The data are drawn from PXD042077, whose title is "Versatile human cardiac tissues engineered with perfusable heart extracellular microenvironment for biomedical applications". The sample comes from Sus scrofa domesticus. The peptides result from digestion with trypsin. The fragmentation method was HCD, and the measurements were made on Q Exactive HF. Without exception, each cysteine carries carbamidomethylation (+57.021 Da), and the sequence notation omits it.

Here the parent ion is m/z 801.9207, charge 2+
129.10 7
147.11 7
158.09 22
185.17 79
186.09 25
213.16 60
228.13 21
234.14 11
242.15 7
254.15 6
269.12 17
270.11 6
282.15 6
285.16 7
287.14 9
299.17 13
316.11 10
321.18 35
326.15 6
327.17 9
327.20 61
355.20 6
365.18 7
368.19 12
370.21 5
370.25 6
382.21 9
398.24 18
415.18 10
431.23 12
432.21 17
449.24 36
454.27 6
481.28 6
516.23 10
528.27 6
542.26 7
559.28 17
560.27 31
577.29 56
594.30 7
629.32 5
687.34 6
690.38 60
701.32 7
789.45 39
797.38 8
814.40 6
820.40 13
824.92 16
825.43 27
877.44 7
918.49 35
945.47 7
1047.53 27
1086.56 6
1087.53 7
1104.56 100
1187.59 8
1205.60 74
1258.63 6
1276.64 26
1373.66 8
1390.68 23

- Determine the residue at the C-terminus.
  It is lysine (K).

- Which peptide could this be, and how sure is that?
  VLNATGEEVIQQSSK 0.99

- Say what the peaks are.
  y10 1104.56, a2 185.17, y11 1205.60, b3 327.20, y6 690.38, b2 213.16, y5 577.29, y7 789.45, y4 449.24, y8 918.49, y3 321.18, y5-NH3 560.27, y9 1047.53, y12 1276.64, int(NA) 186.09, y13 1390.68, int(NA-CO) 158.09, int(LN) 228.13, b4 398.24, int(NAT-H2O) 269.12, y5-H2O 559.28, y4-NH3 432.21, int(LNA) 299.17, y4-H2O 431.23, y2 234.14, int(GEEV) 415.18, int(GEE) 316.11, int(NAT) 287.14, y13-NH3 1373.66, b8-NH3 797.38, y11-H2O 1187.59, y1 147.11, int(IQ) 242.15, y11-H2O^2 594.30, y1-H2O 129.10, y10-NH3 1087.53, b8 814.40, a4 370.25, b5-H2O 481.28, y12-H2O 1258.63, y13-NH3^2 687.34, int(IQQ) 370.21

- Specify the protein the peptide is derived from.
  Dystrophin (DMD, Q5GN48), residues 2157 to 2171 (not unique: other genes encoding it, 5).

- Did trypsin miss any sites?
  None were missed.

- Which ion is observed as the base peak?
  It is y10 at m/z 1104.56: the last 10 residues (GEEVIQQSSK), charge 1+.

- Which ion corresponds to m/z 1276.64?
  m/z: 1276.64 | Ion: y12 | Description: the last 12 residues (ATGEEVIQQSSK), charge 1+